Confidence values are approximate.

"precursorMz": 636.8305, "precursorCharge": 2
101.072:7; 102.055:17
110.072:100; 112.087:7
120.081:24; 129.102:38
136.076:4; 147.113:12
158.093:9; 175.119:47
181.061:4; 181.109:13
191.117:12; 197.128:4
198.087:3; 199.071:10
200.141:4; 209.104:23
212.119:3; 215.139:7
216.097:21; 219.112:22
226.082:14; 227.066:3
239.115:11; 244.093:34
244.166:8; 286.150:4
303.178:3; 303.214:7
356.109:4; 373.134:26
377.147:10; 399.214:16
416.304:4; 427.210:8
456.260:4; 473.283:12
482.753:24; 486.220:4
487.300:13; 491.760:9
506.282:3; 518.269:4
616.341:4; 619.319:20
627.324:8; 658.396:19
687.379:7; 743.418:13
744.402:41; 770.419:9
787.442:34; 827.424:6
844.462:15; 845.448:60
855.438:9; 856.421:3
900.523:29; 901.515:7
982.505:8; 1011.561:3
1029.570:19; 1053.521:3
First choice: NEEIENQLKR (0.99)
Modifications: none
Theoretical neutral mass: 1271.6470 Da
Precursor mass error: -0.4 ppm
Explained intensity: 34%
Bond coverage: 6 of 9
Ion assignments:
101.072:7 "immonium Q"; 102.055:17 "immonium E"
110.072:100 "?"; 112.087:7 "immonium R-NH3"
120.081:24 "?"; 129.102:38 "?"
136.076:4 "?"; 147.113:12 "?"
158.093:9 "y1-NH3"; 175.119:47 "y1"
181.061:4 "?"; 181.109:13 "?"
191.117:12 "?"; 197.128:4 "?"
198.087:3 "?"; 199.071:10 "?"
200.141:4 "?"; 209.104:23 "?"
212.119:3 "?"; 215.139:7 "?"
216.097:21 "a2"; 219.112:22 "?"
226.082:14 "b2-H2O"; 227.066:3 "b2-NH3"
239.115:11 "?"; 244.093:34 "b2"
244.166:8 "?"; 286.150:4 "?"
303.178:3 "?"; 303.214:7 "y2"
356.109:4 "b3-NH3"; 373.134:26 "b3"
377.147:10 "?"; 399.214:16 "?"
416.304:4 "?"; 427.210:8 "?"
456.260:4 "?"; 473.283:12 "?"
482.753:24 "?"; 486.220:4 "b4"
487.300:13 "?"; 491.760:9 "?"
506.282:3 "y8-H2O++"; 518.269:4 "?"
616.341:4 "?"; 619.319:20 "?"
627.324:8 "?"; 658.396:19 "y5"
687.379:7 "?"; 743.418:13 "?"
744.402:41 "?"; 770.419:9 "y6-NH3"
787.442:34 "y6"; 827.424:6 "?"
844.462:15 "?"; 845.448:60 "?"
855.438:9 "?"; 856.421:3 "?"
900.523:29 "y7"; 901.515:7 "?"
982.505:8 "?"; 1011.561:3 "y8-H2O"
1029.570:19 "y8"; 1053.521:3 "?"

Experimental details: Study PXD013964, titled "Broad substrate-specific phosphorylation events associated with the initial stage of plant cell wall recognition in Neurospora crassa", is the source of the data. Sample from Neurospora crassa. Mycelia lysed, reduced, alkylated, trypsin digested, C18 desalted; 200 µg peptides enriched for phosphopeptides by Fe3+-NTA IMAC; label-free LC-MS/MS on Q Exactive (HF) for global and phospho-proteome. The sample: strain: FGSC 2489; genotype: wild type; medium: Vogel's salts, pre-grown on 2% sucrose; treatment: glucomannodextrins; dose: 2 mM; time: 2 minute. Proteolytic enzyme: trypsin.